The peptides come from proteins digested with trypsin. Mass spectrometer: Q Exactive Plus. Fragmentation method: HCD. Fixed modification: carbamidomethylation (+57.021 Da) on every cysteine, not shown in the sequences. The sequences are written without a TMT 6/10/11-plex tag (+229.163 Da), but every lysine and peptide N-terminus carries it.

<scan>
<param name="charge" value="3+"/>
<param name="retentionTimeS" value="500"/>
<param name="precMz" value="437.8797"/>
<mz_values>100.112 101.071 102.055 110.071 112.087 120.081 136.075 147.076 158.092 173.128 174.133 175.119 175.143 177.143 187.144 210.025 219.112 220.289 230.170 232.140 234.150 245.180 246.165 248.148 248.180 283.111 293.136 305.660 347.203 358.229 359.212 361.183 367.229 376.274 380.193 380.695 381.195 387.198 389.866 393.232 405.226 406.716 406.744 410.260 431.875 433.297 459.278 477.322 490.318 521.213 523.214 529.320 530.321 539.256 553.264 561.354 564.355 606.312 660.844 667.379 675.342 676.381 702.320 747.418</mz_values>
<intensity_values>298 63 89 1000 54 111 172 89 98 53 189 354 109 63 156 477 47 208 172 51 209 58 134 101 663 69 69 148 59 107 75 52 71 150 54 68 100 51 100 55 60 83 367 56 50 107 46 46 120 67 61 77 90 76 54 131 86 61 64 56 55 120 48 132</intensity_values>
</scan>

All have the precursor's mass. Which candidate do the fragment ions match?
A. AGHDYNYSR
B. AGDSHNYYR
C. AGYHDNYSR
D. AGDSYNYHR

Choice A (AGHDYNYSR).

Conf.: 98%
Peaks accounted for: 110.071 = imm(H) | 112.087 = imm(R-NH3) | 136.075 = imm(Y) | 158.092 = y1-NH3 | 175.119 = y1 | 230.170 = cleaved tag | 248.148 = b3^2+ | 305.660 = b4^2+ | 358.229 = b2 | 431.875 = parent-H2O^3+ | 539.256 = y4 | 702.320 = y5